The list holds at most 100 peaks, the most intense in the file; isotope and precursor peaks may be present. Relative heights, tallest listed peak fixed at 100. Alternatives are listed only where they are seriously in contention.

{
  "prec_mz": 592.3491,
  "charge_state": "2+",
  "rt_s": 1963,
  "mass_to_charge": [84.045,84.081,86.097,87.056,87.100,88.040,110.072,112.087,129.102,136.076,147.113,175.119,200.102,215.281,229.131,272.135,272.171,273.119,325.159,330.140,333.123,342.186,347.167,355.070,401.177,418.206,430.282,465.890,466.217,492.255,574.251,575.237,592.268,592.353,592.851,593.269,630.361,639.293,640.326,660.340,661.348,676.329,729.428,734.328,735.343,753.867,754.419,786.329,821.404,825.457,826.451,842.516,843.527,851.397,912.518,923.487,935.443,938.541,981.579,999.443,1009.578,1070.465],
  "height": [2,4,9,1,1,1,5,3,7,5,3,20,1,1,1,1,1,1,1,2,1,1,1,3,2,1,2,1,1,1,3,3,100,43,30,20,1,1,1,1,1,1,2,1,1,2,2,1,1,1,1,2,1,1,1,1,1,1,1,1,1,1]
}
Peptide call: ANRIVAEAIAR 99%
Modified residues: none
Monoisotopic mass: 1182.6833 Da
Error: +0.3 ppm
Matched intensity: 40%
Bond coverage: 7 of 10
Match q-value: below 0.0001
Source protein: Chromodomain-helicase-DNA-binding protein 8 (Chd8, Q09XV5)
Organism: Mus musculus
Observed mass: 1182.684 Da
Stretches of unproven order: A1-R3, A6-E7
Assigned peaks: 84.045 E-H2O immonium, 86.097 L/I immonium, 87.056 N immonium, 87.100 L/I immonium iso1, 112.087 R-NH3 immonium, 175.119 y1, 229.131 y2-NH3, 325.159 b3-NH3, 342.186 b3, 430.282 y4, 592.353 prec++, 592.851 prec++ iso1, 630.361 y6, 729.428 y7, 754.419 b7, 825.457 b8, 842.516 y8, 843.527 y8 iso1, 938.541 b9, 981.579 y9-NH3, 1009.578 b10

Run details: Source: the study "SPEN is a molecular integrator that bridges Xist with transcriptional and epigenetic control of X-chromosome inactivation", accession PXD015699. The sample was obtained from Mus musculus. Conditions of this sample: material: nuclear extract; extract: GFP-trap immunoprecipitate. Proteins were digested with trypsin. For these measurements the instrument was Q Exactive HF-X and fragmentation was done by HCD.